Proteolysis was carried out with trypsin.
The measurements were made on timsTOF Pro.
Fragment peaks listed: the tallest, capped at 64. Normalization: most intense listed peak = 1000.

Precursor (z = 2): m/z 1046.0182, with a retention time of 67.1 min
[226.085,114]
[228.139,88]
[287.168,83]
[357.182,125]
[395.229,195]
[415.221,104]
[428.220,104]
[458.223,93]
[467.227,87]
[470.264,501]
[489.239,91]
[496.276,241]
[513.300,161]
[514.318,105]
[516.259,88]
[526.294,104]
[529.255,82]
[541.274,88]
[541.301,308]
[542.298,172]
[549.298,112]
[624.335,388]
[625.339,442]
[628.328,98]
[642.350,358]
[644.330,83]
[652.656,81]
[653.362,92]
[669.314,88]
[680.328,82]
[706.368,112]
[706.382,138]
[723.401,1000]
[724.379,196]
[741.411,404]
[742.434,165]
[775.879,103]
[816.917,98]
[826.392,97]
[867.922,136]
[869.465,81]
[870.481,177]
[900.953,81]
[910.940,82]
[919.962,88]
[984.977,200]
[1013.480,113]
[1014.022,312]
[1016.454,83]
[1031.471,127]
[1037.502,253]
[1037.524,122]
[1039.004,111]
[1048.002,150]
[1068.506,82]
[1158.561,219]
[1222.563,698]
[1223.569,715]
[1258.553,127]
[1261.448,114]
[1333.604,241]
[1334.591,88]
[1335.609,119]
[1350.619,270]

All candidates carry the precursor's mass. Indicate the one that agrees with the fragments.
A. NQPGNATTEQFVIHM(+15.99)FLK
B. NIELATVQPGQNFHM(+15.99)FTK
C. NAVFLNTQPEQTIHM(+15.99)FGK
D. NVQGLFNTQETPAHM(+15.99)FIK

B, that is, NIELATVQPGQNFHM(+15.99)FTK. Totals of matched b and y ions: 0 for A, 14 for B, 0 for C and 0 for D.

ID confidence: good
Peak annotations:
b7-H2O 723.401
y10 isotope 1223.569
y10 1222.563
b4 470.264
b7 741.411
b6-H2O 624.335
b6 642.350
precursor-CH4SO 2+ 1014.022
b5 541.301
y11 1350.619
precursor-NH3 2+ 1037.502
y11-NH3 1333.604
b7-NH3 724.379
y3 395.229
y15 2+ 867.922
b3 357.182
int ELAT 415.221
y13 2+ 775.879
y6 826.392
b2 228.139
y8 1068.506
b8 869.465